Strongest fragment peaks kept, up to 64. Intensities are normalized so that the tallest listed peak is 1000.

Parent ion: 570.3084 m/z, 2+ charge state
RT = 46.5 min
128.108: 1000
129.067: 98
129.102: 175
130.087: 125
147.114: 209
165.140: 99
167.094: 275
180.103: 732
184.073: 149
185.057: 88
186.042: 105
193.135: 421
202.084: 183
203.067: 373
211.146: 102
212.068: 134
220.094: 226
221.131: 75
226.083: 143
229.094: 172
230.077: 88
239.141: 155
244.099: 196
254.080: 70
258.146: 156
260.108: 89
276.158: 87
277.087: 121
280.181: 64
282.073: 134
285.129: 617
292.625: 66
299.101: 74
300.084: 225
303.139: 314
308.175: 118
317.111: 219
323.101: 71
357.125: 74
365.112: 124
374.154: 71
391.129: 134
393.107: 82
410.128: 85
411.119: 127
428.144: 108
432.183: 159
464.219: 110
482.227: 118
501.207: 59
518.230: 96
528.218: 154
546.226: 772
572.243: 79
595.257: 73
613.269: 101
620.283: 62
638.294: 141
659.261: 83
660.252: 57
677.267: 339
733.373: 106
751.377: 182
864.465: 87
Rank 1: H(cam)LENSLIEK [25%]; (cam)-HLENSLIEK [15%]
The fragments leave the site open.
Neutral mass: 1138.602 Da
Ion assignments, assuming the first: 147.11: y1 | 276.16: y2 | 308.18: b2 | 638.29: b5 | 751.38: b6 | 864.47: b7 | 129.10: y1-H2O | 130.09: y1-NH3 | 258.15: y2-H2O | 620.28: b5-H2O | 733.37: b6-H2O | 167.09: a1 | 280.18: a2

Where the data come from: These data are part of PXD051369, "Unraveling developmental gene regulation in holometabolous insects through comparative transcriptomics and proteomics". Sampled organism(s): Bombyx mori. Experimental condition: material: whole animal; time: egg, freshly laid (white); stage: egg. Protease used: trypsin. Acquired on Orbitrap Exploris 480 with HCD.